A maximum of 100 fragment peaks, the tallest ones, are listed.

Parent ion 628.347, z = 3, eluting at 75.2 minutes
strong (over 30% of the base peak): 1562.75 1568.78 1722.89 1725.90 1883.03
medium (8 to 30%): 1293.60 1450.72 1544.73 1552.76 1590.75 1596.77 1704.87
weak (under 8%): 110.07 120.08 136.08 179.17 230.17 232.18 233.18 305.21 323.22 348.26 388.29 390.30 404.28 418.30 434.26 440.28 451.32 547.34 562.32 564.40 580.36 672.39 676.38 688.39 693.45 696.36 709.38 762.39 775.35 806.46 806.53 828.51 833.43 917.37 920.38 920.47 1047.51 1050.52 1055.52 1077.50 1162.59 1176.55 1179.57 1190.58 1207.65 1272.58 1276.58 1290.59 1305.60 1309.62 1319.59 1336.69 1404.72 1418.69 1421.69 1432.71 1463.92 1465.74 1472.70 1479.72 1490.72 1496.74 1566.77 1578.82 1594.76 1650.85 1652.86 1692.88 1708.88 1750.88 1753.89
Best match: [TMTpro]-LEESYELIEK[TMTpro] with a sodium ion in place of a proton (+21.982 Da); the site is not settled
Posterior probability: 40%
Other contenders: -
Observed mass: 1882.019 Da
Labelled peaks:
- y1+, 451.32
- y2+, 580.36
- y3+, 693.45
- y4+, 806.53
- y7+, 1207.65
- y8+, 1336.69
- y9+, 1465.74
- b1+, 418.30
- b2+, 547.34
- b3+, 676.38
- b6+, 1077.50
- b7+, 1190.58
- b9+, 1432.71
- a1+, 390.30
- a7+, 1162.59
- a9+, 1404.72
- p+, 1883.03
- imm(Y), 136.08
- intact tag, 305.21

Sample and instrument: Sample source (organism): Rattus norvegicus. Experimental condition: material: hippocampus; time: aged (70 weeks old at start); tmt mix: ethanol gavage and water gavage rats; fraction: 18. Proteins were digested with trypsin. MS instrument: Q Exactive HF.